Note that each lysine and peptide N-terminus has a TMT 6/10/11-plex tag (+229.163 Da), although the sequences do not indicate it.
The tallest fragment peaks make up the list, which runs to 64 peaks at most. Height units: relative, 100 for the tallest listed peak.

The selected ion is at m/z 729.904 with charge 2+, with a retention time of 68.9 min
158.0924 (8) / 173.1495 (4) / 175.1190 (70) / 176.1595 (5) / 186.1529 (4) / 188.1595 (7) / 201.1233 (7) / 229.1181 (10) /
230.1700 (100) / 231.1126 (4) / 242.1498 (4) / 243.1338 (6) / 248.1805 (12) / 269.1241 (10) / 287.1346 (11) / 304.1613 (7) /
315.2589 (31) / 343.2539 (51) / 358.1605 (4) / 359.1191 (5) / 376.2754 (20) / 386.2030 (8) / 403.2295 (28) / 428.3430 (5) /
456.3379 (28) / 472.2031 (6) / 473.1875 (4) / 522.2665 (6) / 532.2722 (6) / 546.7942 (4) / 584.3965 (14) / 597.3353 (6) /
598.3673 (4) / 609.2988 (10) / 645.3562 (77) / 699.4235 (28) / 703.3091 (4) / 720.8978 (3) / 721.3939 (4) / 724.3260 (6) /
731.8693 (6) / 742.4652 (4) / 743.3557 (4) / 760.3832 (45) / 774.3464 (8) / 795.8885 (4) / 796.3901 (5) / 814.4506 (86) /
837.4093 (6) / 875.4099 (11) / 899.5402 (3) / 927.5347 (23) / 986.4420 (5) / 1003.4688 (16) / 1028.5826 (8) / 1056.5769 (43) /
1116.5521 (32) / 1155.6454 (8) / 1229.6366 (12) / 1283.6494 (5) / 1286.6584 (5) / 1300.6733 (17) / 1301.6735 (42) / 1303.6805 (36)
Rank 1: LLQDDLEVER (confidence 99%)
Modified residues: only the fixed ones
Molecular formula: C60[13C]4H108N15[15N]O22
Calculated mass: 1457.7929 Da
Intensity explained: 76%
Protein: Paramyosin, long form (Prm, P35415)
Organism: Drosophila melanogaster
Precursor neutral mass: 1457.793 Da
Order not fixed by the main ion series: none
Assignments:
158.0924 (8) [y1-NH3+] / 173.1495 (4) [none] / 175.1190 (70) [y1+] / 176.1595 (5) [none] / 186.1529 (4) [none] / 188.1595 (7) [none] / 201.1233 (7) [int DL-CO] / 229.1181 (10) [int DL] /
230.1700 (100) [cleaved tag] / 231.1126 (4) [none] / 242.1498 (4) [int LQ] / 243.1338 (6) [int LE] / 248.1805 (12) [none] / 269.1241 (10) [none] / 287.1346 (11) [y2-NH3+] / 304.1613 (7) [y2+] /
315.2589 (31) [a1+] / 343.2539 (51) [b1+] / 358.1605 (4) [int DLE] / 359.1191 (5) [int QDD] / 376.2754 (20) [none] / 386.2030 (8) [y3-NH3+] / 403.2295 (28) [y3+] / 428.3430 (5) [a2+] /
456.3379 (28) [b2+] / 472.2031 (6) [int LQDD] / 473.1875 (4) [int DDLE] / 522.2665 (6) [none] / 532.2722 (6) [y4+] / 546.7942 (4) [none] / 584.3965 (14) [b3+] / 597.3353 (6) [none] /
598.3673 (4) [none] / 609.2988 (10) [none] / 645.3562 (77) [y5+] / 699.4235 (28) [b4+] / 703.3091 (4) [none] / 720.8978 (3) [p-H2O++] / 721.3939 (4) [p-NH3++] / 724.3260 (6) [none] /
731.8693 (6) [none] / 742.4652 (4) [none] / 743.3557 (4) [y6-NH3+] / 760.3832 (45) [y6+] / 774.3464 (8) [none] / 795.8885 (4) [none] / 796.3901 (5) [none] / 814.4506 (86) [b5+] /
837.4093 (6) [none] / 875.4099 (11) [y7+] / 899.5402 (3) [a6+] / 927.5347 (23) [b6+] / 986.4420 (5) [y8-NH3+] / 1003.4688 (16) [y8+] / 1028.5826 (8) [a7+] / 1056.5769 (43) [b7+] /
1116.5521 (32) [y9+] / 1155.6454 (8) [b8+] / 1229.6366 (12) [none] / 1283.6494 (5) [none] / 1286.6584 (5) [none] / 1300.6733 (17) [none] / 1301.6735 (42) [none] / 1303.6805 (36) [none]

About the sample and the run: Biological source: Drosophila melanogaster. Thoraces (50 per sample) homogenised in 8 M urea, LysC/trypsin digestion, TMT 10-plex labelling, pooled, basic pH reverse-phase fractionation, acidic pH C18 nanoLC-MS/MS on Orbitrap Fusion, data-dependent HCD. The sample: run type: fraction series; strain: w1118; material: thorax (skeletal muscle), male; mixed conditions: age 1 week and 8 weeks; fraction: 8. Digested with trypsin. The instrument was Orbitrap Fusion, and the fragmentation method was HCD.